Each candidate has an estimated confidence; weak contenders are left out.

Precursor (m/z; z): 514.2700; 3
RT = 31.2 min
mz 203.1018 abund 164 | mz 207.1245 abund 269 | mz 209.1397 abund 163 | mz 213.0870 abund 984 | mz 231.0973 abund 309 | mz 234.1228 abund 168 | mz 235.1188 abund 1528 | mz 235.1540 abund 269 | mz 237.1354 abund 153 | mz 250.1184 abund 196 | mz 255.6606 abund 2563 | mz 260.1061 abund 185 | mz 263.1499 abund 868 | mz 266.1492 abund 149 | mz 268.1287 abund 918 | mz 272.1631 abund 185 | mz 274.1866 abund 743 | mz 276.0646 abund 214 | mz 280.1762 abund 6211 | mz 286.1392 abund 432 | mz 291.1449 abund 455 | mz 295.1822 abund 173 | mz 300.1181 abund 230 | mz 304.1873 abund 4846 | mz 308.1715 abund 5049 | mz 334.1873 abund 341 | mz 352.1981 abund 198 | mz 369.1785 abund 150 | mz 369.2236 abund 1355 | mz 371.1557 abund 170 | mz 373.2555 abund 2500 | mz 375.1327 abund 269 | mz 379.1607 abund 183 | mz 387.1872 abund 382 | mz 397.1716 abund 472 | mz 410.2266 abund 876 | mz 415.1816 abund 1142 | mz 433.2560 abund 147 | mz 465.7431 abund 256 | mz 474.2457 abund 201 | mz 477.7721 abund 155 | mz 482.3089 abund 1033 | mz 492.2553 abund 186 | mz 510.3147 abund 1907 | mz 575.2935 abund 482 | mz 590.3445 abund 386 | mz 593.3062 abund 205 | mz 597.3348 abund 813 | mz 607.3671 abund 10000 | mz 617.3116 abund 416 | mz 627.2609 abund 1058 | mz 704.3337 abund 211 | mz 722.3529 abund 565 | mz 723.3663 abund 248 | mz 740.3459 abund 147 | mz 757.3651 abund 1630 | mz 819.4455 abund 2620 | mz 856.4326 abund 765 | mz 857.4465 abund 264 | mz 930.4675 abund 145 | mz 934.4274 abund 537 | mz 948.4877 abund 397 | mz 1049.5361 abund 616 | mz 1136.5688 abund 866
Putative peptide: [Carbamidomethyl]-HLPSTEPDPHVVR (confidence 35%); alternatively H[Carbamidomethyl]LPSTEPDPHVVR (confidence 35%)
Identified fragments under the best match:
internal-TE-CO: 203.1018
internal-PH-CO: 207.1245
internal-HV-CO: 209.1397
internal-PD: 213.0870
internal-TE: 231.0973
internal-PH: 235.1188
internal-HV: 237.1354
y4++: 255.6606
internal-PST-H2O: 268.1287
y2: 274.1866
a2: 280.1762
internal-PST: 286.1392
y5++: 304.1873
b2: 308.1715
internal-PHV: 334.1873
y3: 373.2555
y7++: 410.2266
internal-PSTE: 415.1816
internal-PHVV: 433.2560
y8-H2O++: 465.7431
b4-H2O: 474.2457
b4: 492.2553
y4: 510.3147
b5-H2O: 575.2935
y5-NH3: 590.3445
b5: 593.3062
y5: 607.3671
y11++: 617.3116
internal-PSTEPD: 627.2609
b6-H2O: 704.3337
b6: 722.3529
y7: 819.4455
b8: 934.4274
y8: 948.4877
y9: 1049.5361
y10: 1136.5688

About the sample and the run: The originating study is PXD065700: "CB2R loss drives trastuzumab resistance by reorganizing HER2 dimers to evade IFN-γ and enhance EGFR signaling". Origin (species): Homo sapiens. Experimental condition: strain: HEK293T; material: cells; genotype: wild type. Peptides were generated by digestion with trypsin. Fragmentation: HCD; instrument: Q Exactive.